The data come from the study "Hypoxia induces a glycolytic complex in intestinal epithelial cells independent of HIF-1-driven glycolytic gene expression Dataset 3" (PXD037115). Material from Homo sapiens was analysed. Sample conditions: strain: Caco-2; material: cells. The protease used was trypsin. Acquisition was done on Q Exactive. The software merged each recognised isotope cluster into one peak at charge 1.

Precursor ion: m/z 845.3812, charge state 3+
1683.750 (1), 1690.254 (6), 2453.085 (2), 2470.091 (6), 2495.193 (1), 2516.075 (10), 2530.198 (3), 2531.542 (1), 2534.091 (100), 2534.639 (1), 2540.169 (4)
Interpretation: unassigned
Neutral mass: 2533.122 Da